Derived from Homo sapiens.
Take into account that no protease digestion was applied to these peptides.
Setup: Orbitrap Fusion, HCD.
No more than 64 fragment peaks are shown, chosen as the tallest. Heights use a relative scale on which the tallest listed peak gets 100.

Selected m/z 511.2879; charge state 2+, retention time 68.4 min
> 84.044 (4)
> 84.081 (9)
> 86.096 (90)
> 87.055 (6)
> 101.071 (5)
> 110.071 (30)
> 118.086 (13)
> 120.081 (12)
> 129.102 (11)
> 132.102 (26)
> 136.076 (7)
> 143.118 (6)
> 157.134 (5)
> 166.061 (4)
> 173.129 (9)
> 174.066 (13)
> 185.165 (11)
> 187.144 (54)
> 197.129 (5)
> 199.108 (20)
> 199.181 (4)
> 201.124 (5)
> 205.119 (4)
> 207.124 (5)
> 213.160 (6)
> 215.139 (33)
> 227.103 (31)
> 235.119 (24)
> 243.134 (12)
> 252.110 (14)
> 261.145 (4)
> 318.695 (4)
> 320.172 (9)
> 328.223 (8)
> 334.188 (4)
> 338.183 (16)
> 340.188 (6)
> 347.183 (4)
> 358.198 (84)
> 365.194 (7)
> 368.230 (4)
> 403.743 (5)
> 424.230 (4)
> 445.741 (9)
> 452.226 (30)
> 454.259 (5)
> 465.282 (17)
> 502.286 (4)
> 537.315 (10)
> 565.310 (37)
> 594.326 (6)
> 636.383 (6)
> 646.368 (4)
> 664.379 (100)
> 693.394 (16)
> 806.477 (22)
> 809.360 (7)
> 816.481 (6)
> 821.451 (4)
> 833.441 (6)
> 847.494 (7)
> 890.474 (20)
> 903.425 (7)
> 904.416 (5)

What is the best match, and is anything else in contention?
SLHNIVPEI (near certain)

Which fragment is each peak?
  664.379 b6
  86.096 imm. L/I
  358.198 y3
  565.310 b5
  227.103 int PE
  452.226 b4
  110.071 imm. H
  132.102 y1
  890.474 b8
  199.108 int PE-CO
  338.183 b3
  252.110 int HN
  243.134 y2-H2O
  185.165 int IV-CO
  537.315 a5
  320.172 b3-H2O
  445.741 b8++
  173.129 a2
  365.194 int LHN
  213.160 int IV
  636.383 a6
  340.188 y3-H2O
  87.055 imm. N
  197.129 int VP
  201.124 b2
  821.451 y7
  646.368 b6-H2O
  84.044 imm. E-H2O
  261.145 y2
  424.230 a4
  502.286 p-H2O++
Another precursor seems to contribute: TLLVEIHPV (2+, m/z 510.81): y1 118.086, b2 215.139, b3 328.223, y4 465.282, y5 594.326, y6 693.394, b7 806.477